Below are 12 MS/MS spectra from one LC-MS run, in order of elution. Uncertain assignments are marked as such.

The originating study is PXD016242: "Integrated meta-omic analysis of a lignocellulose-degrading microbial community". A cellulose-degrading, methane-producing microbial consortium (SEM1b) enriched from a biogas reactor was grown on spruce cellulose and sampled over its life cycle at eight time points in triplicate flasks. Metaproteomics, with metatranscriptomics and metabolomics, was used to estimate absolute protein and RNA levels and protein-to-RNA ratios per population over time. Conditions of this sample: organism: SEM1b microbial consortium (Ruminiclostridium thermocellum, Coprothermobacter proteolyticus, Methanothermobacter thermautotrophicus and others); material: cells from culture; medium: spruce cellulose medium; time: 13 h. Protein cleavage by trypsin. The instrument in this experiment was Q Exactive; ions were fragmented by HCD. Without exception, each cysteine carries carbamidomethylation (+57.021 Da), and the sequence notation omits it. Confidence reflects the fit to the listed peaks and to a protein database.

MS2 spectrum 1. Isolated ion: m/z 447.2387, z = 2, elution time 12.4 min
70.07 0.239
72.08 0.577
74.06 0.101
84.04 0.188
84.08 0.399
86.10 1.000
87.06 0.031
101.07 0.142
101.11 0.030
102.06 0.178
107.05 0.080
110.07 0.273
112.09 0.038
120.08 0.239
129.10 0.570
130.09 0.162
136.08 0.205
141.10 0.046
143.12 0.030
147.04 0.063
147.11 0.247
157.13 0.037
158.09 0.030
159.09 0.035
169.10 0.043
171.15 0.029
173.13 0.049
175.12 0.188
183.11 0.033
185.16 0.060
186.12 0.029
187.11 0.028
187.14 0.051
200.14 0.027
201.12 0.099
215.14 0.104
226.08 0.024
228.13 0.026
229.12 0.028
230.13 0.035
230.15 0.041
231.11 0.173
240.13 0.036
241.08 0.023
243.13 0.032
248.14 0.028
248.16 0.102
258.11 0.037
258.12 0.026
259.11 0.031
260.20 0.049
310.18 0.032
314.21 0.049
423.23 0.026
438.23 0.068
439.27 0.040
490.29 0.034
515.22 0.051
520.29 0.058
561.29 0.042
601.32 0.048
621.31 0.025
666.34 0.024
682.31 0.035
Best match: QFQEITK, probability 65%
Explained peaks: imm L/I 86.10, y1-H2O 129.10, imm K-NH3 84.08, y1 147.11, imm F 120.08, imm E-H2O 84.04, imm E 102.06, y1-NH3 130.09, a1 101.07, y2 248.16, imm T 74.06, prec-H2O^2 438.23, b4-H2O 515.22, y5-NH3 601.32, y2-H2O 230.15, y4 490.29, b2-NH3 259.11, imm K 101.11, a2 248.14, b2-H2O 258.12

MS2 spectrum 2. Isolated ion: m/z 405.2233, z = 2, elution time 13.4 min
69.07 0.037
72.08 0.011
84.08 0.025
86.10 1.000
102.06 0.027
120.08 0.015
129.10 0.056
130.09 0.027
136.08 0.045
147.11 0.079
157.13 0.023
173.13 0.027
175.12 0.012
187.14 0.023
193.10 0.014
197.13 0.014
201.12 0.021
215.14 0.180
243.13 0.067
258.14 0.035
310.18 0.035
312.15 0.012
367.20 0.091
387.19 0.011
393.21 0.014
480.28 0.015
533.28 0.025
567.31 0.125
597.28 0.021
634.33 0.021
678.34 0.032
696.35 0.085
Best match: IESIGYK, probability 98%
Explained peaks: imm L/I 86.10, a2 215.14, y5 567.31, y3 367.20, y6 696.35, y1 147.11, b2 243.13, y1-H2O 129.10, imm Y 136.08, y2 310.18, internal SIG 258.14, y6-H2O 678.34, internal SI-CO 173.13, imm E 102.06, y1-NH3 130.09, imm K-NH3 84.08, internal SI 201.12, y4 480.28, b3-H2O 312.15, internal ESIG 387.19

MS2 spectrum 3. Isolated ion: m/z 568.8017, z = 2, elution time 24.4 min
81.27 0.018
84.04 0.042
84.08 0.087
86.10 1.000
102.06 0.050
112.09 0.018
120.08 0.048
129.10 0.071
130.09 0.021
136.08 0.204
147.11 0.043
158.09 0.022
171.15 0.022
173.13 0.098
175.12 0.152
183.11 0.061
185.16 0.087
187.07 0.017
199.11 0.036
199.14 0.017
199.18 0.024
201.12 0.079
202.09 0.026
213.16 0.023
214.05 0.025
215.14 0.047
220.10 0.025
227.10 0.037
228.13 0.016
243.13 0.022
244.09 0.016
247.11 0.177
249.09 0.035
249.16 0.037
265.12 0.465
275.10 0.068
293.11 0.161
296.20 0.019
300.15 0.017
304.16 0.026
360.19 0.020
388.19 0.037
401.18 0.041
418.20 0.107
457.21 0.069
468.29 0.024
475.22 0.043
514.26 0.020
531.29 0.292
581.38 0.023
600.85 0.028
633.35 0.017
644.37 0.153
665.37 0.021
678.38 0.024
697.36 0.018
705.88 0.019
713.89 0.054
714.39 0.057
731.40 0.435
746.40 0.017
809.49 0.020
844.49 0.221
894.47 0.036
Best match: EYLSINIER, probability 40% or EYLSNIIER, probability 35%
Explained peaks for the leading candidate: imm L/I 86.10, a2 265.12, y6 731.40, y4 531.29, y7 844.49, imm Y 136.08, b2 293.11, y5 644.37, y1 175.12, internal LS-CO 173.13, internal LS 201.12, b2-H2O 275.10, internal LS-H2O 183.11, a1 102.06, internal IE-CO 215.14, b4-H2O 475.22, imm E-H2O 84.04, b3-H2O 388.19, y2 304.16, y1-NH3 158.09, internal IE 243.13, y4-NH3 514.26, imm R-NH3 112.09, internal IN 228.13

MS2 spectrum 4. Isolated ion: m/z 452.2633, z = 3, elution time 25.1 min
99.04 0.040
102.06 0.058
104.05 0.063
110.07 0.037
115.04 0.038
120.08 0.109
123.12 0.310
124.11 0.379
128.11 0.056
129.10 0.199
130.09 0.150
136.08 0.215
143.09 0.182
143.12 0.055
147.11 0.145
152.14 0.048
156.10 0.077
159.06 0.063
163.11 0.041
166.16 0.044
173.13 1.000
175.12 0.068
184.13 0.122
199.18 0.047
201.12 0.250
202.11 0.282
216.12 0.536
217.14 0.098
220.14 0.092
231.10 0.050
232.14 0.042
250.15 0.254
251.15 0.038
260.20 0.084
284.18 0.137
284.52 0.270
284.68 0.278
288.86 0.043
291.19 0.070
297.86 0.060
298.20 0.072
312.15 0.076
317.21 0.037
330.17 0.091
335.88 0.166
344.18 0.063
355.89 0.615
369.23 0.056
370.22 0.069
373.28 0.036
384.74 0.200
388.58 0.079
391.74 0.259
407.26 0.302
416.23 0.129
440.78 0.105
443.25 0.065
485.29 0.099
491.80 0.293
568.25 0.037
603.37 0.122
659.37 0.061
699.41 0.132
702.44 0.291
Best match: unknown

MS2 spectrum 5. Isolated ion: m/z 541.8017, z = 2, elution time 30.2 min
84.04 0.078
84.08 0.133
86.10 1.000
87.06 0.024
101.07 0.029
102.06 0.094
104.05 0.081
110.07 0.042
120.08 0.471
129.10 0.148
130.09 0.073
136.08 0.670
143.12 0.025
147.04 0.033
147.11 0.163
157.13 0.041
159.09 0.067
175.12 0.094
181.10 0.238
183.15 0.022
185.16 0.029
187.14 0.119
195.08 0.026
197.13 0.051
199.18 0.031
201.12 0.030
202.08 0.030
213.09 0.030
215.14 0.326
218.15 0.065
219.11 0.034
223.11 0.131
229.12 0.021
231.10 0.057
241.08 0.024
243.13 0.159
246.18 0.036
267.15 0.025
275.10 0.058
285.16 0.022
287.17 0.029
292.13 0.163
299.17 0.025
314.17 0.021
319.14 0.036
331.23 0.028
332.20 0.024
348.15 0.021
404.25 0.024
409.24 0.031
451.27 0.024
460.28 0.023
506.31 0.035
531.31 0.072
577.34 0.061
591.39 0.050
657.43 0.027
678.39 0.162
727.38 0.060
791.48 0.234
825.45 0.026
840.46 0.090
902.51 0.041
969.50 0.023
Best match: YQLTAFALR, probability 90%
Explained peaks: imm L/I 86.10, imm Y 136.08, imm F 120.08, internal LT 215.14, y7 791.48, b2 292.13, y6 678.39, internal LT-CO 187.14, y1 175.12, imm Q-NH3 84.04, y5 577.34, b2-NH3 275.10, internal LT-H2O 197.13, y8-NH3 902.51, y4 506.31, internal AF 219.11, imm Q 101.07, internal FAL 332.20, y8-H2O^2 451.27

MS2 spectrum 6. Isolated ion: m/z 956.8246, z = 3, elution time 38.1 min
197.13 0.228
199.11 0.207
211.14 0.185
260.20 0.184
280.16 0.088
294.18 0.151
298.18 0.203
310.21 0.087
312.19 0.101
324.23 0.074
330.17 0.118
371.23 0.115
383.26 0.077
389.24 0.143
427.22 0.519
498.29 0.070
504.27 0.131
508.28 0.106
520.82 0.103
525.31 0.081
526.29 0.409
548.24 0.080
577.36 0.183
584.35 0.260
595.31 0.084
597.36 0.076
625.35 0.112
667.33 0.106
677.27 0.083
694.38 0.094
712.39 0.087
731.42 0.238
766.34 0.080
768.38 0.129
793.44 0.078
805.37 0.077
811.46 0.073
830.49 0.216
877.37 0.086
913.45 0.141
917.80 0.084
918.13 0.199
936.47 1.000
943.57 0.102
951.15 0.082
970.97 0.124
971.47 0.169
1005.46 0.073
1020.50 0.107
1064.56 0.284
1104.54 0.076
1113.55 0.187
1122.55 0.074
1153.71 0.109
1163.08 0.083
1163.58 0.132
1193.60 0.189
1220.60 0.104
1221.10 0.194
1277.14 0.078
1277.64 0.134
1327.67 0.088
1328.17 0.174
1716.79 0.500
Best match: not identified

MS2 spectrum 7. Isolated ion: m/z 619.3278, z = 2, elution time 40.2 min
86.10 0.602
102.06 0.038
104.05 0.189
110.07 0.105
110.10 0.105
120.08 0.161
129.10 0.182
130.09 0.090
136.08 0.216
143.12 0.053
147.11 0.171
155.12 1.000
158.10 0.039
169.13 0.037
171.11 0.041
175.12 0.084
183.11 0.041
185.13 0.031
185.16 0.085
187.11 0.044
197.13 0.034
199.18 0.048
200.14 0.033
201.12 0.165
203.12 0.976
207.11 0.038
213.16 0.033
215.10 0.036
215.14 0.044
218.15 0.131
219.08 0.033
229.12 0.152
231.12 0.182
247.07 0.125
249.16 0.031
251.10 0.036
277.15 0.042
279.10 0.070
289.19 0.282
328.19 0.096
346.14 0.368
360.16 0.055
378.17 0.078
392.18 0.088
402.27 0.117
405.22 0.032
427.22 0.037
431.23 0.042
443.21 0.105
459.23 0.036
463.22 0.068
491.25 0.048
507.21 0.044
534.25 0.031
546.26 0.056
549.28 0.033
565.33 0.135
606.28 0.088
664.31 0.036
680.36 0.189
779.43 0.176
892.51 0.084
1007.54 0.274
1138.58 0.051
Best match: (ac)-M(ox)GVLLENLYK, probability 35%
Explained peaks: imm L/I 86.10, b3 346.14, imm Y 136.08, imm M 104.05, y1-H2O 129.10, y6 779.43, y1 147.11, b2 247.07, y1-NH3 130.09, y7 892.51, a4 431.23, imm E 102.06, b4 459.23, a2 219.08

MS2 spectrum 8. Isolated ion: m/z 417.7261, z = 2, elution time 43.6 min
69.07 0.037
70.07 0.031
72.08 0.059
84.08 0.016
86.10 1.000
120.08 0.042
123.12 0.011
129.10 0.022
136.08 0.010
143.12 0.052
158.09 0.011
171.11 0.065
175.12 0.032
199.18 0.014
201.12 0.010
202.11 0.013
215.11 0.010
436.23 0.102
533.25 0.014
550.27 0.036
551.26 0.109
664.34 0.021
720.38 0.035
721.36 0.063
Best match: LGIGGDFR, probability 75%
Explained peaks: imm L/I 86.10, y5 551.26, b2 171.11, y7 721.36, a2 143.12, imm F 120.08, y1 175.12, y6 664.34, y5-H2O 533.25, y1-NH3 158.09

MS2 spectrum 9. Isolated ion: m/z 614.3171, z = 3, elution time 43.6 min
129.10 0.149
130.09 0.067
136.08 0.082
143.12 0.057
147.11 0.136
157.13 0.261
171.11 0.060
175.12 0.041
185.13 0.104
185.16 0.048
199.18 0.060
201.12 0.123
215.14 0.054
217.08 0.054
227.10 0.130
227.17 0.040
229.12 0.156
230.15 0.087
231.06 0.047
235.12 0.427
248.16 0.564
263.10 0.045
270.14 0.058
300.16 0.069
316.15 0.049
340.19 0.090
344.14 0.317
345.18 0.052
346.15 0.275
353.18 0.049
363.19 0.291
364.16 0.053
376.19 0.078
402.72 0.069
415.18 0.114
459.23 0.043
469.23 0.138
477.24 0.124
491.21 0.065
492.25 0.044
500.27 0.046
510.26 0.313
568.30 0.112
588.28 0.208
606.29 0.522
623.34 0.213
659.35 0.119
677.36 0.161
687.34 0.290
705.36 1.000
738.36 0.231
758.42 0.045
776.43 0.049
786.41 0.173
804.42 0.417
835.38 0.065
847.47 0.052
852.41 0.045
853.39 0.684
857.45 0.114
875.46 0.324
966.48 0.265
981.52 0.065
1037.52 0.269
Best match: unidentified

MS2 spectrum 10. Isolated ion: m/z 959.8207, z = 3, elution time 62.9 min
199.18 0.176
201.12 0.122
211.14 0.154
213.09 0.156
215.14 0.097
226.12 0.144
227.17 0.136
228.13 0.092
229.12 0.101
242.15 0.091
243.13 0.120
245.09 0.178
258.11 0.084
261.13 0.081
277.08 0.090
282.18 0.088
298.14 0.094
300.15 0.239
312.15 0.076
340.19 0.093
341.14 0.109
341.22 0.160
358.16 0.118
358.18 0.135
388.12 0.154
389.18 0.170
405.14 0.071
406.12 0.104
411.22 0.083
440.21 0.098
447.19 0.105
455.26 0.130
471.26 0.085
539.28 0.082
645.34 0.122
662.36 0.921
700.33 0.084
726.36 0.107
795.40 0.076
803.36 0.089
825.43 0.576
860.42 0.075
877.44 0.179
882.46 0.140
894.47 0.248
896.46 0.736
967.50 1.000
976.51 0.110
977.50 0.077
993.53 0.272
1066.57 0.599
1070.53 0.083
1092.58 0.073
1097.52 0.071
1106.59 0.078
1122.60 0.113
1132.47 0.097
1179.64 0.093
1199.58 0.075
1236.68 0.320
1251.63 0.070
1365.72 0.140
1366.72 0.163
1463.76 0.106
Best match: IINNPENVVQEMLEGMVAAYPQYVR, probability 90%
Explained peaks: y8 967.50, y5 662.36, y7 896.46, y9 1066.57, y6 825.43, b9 993.53, b8 894.47, internal LEG 300.15, b8-NH3 877.44, a2 199.18, internal YPQ 389.18, b3 341.22, internal PQ 226.12, b2 227.17, b4 455.26, y5-NH3 645.34, internal LE 243.13, b9-NH3 976.51, internal NPE 341.14, internal PENV 440.21, internal LE-CO 215.14, internal IN 228.13, internal VAA 242.15, internal QE 258.11, internal PENVV 539.28, internal YP 261.13, b7 795.40

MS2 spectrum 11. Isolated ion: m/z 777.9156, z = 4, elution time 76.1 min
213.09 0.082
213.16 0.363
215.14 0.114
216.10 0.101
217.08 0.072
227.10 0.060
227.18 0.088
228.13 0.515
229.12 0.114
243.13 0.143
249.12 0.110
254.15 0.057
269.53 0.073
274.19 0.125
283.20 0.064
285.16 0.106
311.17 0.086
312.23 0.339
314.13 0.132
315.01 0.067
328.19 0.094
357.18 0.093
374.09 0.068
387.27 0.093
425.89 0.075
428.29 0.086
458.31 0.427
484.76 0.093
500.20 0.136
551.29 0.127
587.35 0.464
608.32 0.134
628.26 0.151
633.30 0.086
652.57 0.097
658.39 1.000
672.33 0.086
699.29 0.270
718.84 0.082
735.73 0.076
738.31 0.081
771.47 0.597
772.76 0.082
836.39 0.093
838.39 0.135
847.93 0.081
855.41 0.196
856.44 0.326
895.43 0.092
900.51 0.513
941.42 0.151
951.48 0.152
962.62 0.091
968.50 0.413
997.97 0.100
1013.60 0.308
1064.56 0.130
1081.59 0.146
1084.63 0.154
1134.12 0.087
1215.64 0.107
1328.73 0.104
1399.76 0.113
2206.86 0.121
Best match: unknown

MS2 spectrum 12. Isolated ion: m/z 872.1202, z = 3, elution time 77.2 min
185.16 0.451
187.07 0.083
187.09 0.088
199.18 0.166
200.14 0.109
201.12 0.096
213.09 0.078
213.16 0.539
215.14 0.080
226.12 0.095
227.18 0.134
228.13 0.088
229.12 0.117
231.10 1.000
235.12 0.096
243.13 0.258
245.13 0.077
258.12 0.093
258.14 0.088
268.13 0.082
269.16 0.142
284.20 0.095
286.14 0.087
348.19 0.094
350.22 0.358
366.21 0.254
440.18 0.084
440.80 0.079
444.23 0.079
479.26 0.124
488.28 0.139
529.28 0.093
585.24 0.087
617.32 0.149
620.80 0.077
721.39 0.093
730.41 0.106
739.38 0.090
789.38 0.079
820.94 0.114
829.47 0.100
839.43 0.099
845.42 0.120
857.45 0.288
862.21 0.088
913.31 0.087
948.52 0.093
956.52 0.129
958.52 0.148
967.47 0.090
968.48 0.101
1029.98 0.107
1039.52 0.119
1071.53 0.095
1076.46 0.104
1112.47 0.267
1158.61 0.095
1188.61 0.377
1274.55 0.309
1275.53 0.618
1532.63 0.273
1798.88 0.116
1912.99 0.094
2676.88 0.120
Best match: no reliable match